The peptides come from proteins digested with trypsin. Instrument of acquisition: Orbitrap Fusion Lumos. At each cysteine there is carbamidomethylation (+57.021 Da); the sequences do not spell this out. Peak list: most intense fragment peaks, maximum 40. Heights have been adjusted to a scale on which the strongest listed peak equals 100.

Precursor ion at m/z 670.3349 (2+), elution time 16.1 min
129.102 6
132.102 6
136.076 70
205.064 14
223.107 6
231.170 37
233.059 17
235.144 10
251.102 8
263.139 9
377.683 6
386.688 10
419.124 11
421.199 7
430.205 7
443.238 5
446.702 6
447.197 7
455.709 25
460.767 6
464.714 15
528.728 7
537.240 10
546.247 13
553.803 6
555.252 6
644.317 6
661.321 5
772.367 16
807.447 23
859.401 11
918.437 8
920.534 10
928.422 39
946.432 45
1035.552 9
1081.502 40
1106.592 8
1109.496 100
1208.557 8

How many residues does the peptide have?
Its length is 13 residues.

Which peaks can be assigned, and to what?
132.102 is y1 +L; 231.170 is y2 +V; 443.238 is b4; 644.317 is b7 +GGS; 772.367 is b8 +Q; 386.688 is b8²⁺; 859.401 is b9 +S; 430.205 is b9²⁺; 946.432 is b10 +S; 1109.496 is b11 +Y; 555.252 is b11²⁺; 1208.557 is b12 +V; 377.683 is b8-H2O²⁺; 421.199 is b9-H2O²⁺; 928.422 is b10-H2O; 464.714 is b10-H2O²⁺; 546.247 is b11-H2O²⁺; 918.437 is a10; 1081.502 is a11; 661.321 is parent-H2O²⁺; 223.107 is internal SY-CO; 235.144 is internal YV-CO; 251.102 is internal SY; 263.139 is internal YV; 136.076 is imm. Y

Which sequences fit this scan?
GRTQGGSQSSYVL
How sure: secure, 99%

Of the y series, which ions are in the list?
y1 and y2.

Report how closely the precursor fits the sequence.
Expected m/z 670.3337; deviation +1.8 ppm.